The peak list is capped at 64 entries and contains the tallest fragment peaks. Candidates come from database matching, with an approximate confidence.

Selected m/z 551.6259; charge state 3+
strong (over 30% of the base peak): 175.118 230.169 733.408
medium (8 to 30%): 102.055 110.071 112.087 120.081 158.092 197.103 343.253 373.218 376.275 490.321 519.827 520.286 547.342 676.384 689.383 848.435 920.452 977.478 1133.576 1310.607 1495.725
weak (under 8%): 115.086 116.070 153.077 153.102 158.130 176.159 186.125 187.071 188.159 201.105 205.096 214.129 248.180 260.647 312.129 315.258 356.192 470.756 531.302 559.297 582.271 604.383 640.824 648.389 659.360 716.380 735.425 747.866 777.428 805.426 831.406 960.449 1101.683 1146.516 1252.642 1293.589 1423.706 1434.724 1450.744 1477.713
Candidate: [TMT6plex]-LFGEEDGRFPTR
Posterior probability: 99%
Modified residues: a TMT 6/10/11-plex tag on the N-terminus
Elemental formula: C71[13C]4H114N19[15N]O22
Calculated monoisotopic mass: 1651.8521 Da
Mass error: +2.3 ppm
Share of listed intensity explained: 74%
Bond coverage: 10 of 11
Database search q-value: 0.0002
Species: Nematostella vectensis
Observed mass: 1651.856 Da
Residues whose order the peaks leave open: P10-T11
Ions assigned: y1+ (175.12) | y3+ (373.22) | y4+ (520.29) | y4++ (260.65) | y6+ (733.41) | y7+ (848.44) | y10++ (582.27) | y11+ (1310.61) | b1+ (343.25) | b2+ (490.32) | b3+ (547.34) | b4+ (676.38) | b5+ (805.43) | b6+ (920.45) | b7+ (977.48) | b8+ (1133.58) | b9++ (640.82) | y1-NH3+ (158.09) | y3-NH3+ (356.19) | y5-NH3+ (659.36) | y6-NH3+ (716.38) | y7-NH3+ (831.41) | y8-NH3+ (960.45) | y10-NH3+ (1146.52) | y11-NH3+ (1293.59) | a1+ (315.26) | a4+ (648.39) | a5+ (777.43) | int GE (187.07) | int FG (205.10) | int GR (214.13) | immonium E (102.06) | immonium R-NH3 (112.09) | immonium F (120.08) | whole tag (230.17)

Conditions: Sample species: Nematostella vectensis. Conditions of this sample: material: decellularized mesoglea (extracellular matrix). The proteins underwent trypsin digestion. The mass spectrometer was Q Exactive.